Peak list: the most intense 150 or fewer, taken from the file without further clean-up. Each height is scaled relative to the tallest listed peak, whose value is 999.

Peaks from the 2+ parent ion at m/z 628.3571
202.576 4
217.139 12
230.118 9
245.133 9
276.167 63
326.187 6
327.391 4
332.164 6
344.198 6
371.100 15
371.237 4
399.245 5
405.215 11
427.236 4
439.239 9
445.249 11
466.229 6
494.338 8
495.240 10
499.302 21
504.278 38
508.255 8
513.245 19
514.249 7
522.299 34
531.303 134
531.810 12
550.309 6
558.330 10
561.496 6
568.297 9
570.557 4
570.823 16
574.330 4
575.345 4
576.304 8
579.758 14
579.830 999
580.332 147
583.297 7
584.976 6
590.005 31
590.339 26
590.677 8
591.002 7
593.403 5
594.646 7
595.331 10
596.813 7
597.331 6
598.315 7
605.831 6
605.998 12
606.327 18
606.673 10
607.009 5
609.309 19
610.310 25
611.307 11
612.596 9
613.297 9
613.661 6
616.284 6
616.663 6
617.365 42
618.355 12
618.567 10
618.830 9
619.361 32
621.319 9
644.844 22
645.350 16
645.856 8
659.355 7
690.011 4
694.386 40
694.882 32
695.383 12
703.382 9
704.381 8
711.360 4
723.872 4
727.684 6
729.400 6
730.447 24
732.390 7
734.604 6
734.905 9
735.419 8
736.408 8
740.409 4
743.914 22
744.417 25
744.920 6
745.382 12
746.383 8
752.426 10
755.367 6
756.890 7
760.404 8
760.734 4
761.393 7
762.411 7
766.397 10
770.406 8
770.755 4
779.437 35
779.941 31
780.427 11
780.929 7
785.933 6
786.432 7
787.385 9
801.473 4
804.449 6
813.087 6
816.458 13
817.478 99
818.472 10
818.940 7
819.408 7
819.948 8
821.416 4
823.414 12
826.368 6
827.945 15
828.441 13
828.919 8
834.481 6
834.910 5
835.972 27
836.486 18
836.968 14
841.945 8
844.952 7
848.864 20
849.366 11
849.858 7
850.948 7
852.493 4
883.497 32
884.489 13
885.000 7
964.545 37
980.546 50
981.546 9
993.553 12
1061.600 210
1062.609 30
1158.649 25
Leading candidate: PPPFSLIVETR
Reliability: 0.99
Mods: none
Chemical formula: C59H94N14O16
Precursor mass error: +1.9 ppm
Share of listed intensity explained: 59%
Bonds covered: 8 of 10
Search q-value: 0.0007
Protein: Synaptojanin-1 (SYNJ1, O43426)
Residues: 15-25
Species: Homo sapiens
Observed mass: 1254.700 Da
Specificity: one end was not made by the enzyme
Order not fixed by the main ion series: V8-E9, T10-R11
Assigned peaks:
y2: 276.167
b4: 439.239
y4: 504.278
b5-H2O: 508.255
y9-H2O^2+: 522.299
y9^2+: 531.303
y9^2+ 13C: 531.810
int PFSLI: 558.330
y10-H2O^2+: 570.823
y10^2+: 579.830
y10^2+ 13C: 580.332
y5: 617.365
y6: 730.447
y7: 817.478
y8: 964.545
b9: 980.546
b9 13C: 981.546
y9: 1061.600
y9 13C: 1062.609
y10: 1158.649

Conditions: Taxonomy: Homo sapiens. Recorded for this sample: material: cerebral cortex; time: adult. The protein sample was treated with trypsin for digestion. Spectra from LTQ Orbitrap Velos, fragmentation method CID.